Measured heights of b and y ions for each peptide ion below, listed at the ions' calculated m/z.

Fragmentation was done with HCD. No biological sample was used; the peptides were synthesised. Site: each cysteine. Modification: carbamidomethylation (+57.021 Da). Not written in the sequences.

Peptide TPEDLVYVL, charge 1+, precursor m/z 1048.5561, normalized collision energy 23
BEGIN PEAKS
328.150: I = 1 b3
443.177: I = 7 b4
556.261: I = 28 b5
655.330: I = 82 b6
818.393: I = 61 b7
917.461: I = 100 b8
END PEAKS

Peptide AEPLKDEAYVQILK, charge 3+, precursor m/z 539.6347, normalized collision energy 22
BEGIN PEAKS
201.087: I = 23 b2
382.239: I = 1 y6(2+)
501.340: I = 2 y4
600.408: I = 3 y5
603.840: I = 3 y10(2+)
654.346: I = 1 b6
660.382: I = 2 y11(2+)
708.909: I = 100 y12(2+)
763.471: I = 2 y6
854.425: I = 1 b8
END PEAKS

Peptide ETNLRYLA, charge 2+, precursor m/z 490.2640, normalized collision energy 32
BEGIN PEAKS
203.139: I = 14 y2
231.098: I = 8 b2
345.140: I = 4 b3
366.202: I = 3 y3
522.303: I = 52 y4
614.326: I = 22 b5
635.388: I = 40 y5
749.430: I = 100 y6
777.389: I = 26 b6
850.478: I = 19 y7
890.473: I = 4 b7
END PEAKS

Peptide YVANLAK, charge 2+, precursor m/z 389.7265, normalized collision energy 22
BEGIN PEAKS
147.113: I = 2 y1
218.150: I = 3 y2
263.139: I = 17 b2
331.234: I = 2 y3
445.277: I = 4 y4
516.314: I = 100 y5
615.382: I = 24 y6
END PEAKS

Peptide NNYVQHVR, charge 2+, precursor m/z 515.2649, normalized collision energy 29
BEGIN PEAKS
175.119: I = 35 y1
229.093: I = 74 b2
274.187: I = 17 y2
392.156: I = 42 b3
401.222: I = 22 y6(2+)
411.246: I = 44 y3
458.243: I = 24 y7(2+)
539.305: I = 90 y4
619.283: I = 16 b5
638.373: I = 100 y5
756.342: I = 4 b6
801.437: I = 77 y6
855.411: I = 4 b7
915.480: I = 4 y7
END PEAKS

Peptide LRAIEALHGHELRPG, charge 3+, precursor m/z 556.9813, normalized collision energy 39
BEGIN PEAKS
173.092: I = 39 y2
270.192: I = 11 b2
329.193: I = 8 y3
341.230: I = 4 b3
354.693: I = 21 y6(2+)
383.204: I = 20 y7(2+)
442.277: I = 47 y4
451.733: I = 35 y8(2+)
452.772: I = 7 b8(2+)
454.314: I = 6 b4
481.283: I = 6 b9(2+)
508.275: I = 3 y9(2+)
549.812: I = 8 b10(2+)
571.320: I = 49 y5
583.356: I = 45 b5
614.333: I = 10 b11(2+)
654.393: I = 65 b6
670.875: I = 4 b12(2+)
700.376: I = 6 y13(2+)
708.379: I = 44 y6
765.400: I = 100 y7
767.477: I = 75 b7
902.459: I = 30 y8
904.536: I = 11 b8
961.558: I = 9 b9
END PEAKS

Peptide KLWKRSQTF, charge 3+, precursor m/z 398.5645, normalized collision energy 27
BEGIN PEAKS
166.086: I = 100 y1
242.186: I = 4 b2
267.134: I = 21 y2
356.734: I = 1 b5(2+)
383.714: I = 3 y6(2+)
400.250: I = 7 b6(2+)
464.280: I = 21 b7(2+)
476.754: I = 32 y7(2+)
514.804: I = 70 b8(2+)
533.296: I = 64 y8(2+)
638.326: I = 6 y5
766.421: I = 10 y6
END PEAKS

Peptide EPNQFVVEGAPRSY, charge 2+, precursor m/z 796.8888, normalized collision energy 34
BEGIN PEAKS
182.081: I = 3 y1
227.103: I = 4 b2
341.146: I = 4 b3
469.204: I = 3 b4
522.267: I = 40 y4
593.304: I = 12 y5
650.326: I = 72 y6
779.368: I = 63 y7
878.437: I = 100 y8
977.505: I = 80 y9
1124.573: I = 46 y10
1252.632: I = 10 y11
1366.675: I = 8 y12
END PEAKS

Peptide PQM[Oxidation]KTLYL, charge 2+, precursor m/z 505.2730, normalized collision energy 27
BEGIN PEAKS
132.102: I = 63 y1
226.119: I = 50 b2
295.165: I = 100 y2
358.194: I = 17 b6(2+)
373.154: I = 12 b3
439.726: I = 69 b7(2+)
456.747: I = 13 y7(2+)
501.249: I = 26 b4
602.297: I = 12 b5
637.392: I = 8 y5
715.381: I = 58 b6
784.427: I = 46 y6
878.444: I = 24 b7
912.486: I = 26 y7
END PEAKS

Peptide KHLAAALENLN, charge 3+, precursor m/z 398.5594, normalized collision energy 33
BEGIN PEAKS
133.061: I = 100 y1
225.645: I = 2 b4(2+)
246.145: I = 5 y2
261.163: I = 2 b5(2+)
266.161: I = 8 b2
296.682: I = 9 b6(2+)
353.224: I = 13 b7(2+)
379.245: I = 9 b3
417.745: I = 6 b8(2+)
450.282: I = 6 b4
474.767: I = 3 b9(2+)
521.319: I = 9 b5
531.309: I = 1 b10(2+)
592.357: I = 27 b6
705.441: I = 14 b7
834.483: I = 11 b8
948.526: I = 7 b9
END PEAKS

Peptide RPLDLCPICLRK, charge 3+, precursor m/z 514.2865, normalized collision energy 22
BEGIN PEAKS
147.113: I = 5 y1
288.668: I = 6 y4(2+)
298.182: I = 9 b5(2+)
303.214: I = 3 y2
367.245: I = 2 b3
378.197: I = 29 b6(2+)
393.736: I = 77 y6(2+)
416.298: I = 7 y3
426.723: I = 9 b7(2+)
473.752: I = 11 y7(2+)
482.272: I = 36 b4
483.266: I = 12 b8(2+)
530.294: I = 35 y8(2+)
563.281: I = 2 b9(2+)
576.329: I = 55 y4
595.356: I = 62 b5
689.413: I = 9 y5
692.876: I = 8 y11(2+)
697.873: I = 15 b11(2+)
755.387: I = 56 b6
786.465: I = 100 y6
965.524: I = 4 b8
END PEAKS

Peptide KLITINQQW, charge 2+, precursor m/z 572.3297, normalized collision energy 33
BEGIN PEAKS
205.097: I = 76 y1
242.186: I = 52 b2
333.156: I = 31 y2
355.270: I = 100 b3
406.255: I = 17 b7(2+)
456.318: I = 38 b4
569.402: I = 79 b5
683.445: I = 21 b6
811.504: I = 38 b7
939.562: I = 24 b8
END PEAKS

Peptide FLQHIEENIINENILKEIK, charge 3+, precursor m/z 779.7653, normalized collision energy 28
BEGIN PEAKS
147.113: I = 28 y1
260.197: I = 40 y2
261.160: I = 17 b2
389.239: I = 6 y3
493.798: I = 8 y8(2+)
506.248: I = 62 b8(2+)
517.334: I = 18 y4
526.277: I = 12 b4
550.819: I = 29 y9(2+)
562.790: I = 32 b9(2+)
607.361: I = 17 y10(2+)
630.419: I = 20 y5
639.361: I = 25 b5
720.925: I = 8 y12(2+)
740.875: I = 17 b12(2+)
743.503: I = 9 y6
768.404: I = 12 b6
849.967: I = 26 y14(2+)
854.439: I = 20 b14(2+)
857.545: I = 23 y7
897.446: I = 12 b7
906.509: I = 26 y15(2+)
975.028: I = 52 b16(2+)
986.588: I = 22 y8
1011.489: I = 88 b8
1039.068: I = 26 y17(2+)
1039.549: I = 43 b17(2+)
1096.092: I = 12 b18(2+)
1100.631: I = 100 y9
1124.573: I = 77 b9
1213.715: I = 31 y10
1237.658: I = 23 b10
END PEAKS

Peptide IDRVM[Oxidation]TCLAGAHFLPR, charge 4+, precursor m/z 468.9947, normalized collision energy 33
BEGIN PEAKS
175.119: I = 26 y1
229.118: I = 11 b2
272.172: I = 33 y2
316.165: I = 15 b5(2+)
335.195: I = 87 y5(2+)
366.689: I = 6 b6(2+)
370.714: I = 10 y6(2+)
385.219: I = 7 b3
385.256: I = 35 y3
399.224: I = 47 y7(2+)
434.743: I = 84 y8(2+)
446.704: I = 4 b7(2+)
484.288: I = 16 b4
491.285: I = 48 y9(2+)
496.908: I = 4 b13(3+)
532.324: I = 100 y4
548.954: I = 20 y14(3+)
566.953: I = 4 b15(3+)
571.300: I = 19 y10(2+)
587.296: I = 97 y15(3+)
621.824: I = 5 y11(2+)
631.323: I = 19 b5
669.383: I = 52 y5
732.371: I = 9 b6
740.420: I = 14 y6
744.858: I = 9 b13(2+)
797.442: I = 58 y7
801.400: I = 4 b14(2+)
868.479: I = 43 y8
892.402: I = 15 b7
981.563: I = 13 y9
END PEAKS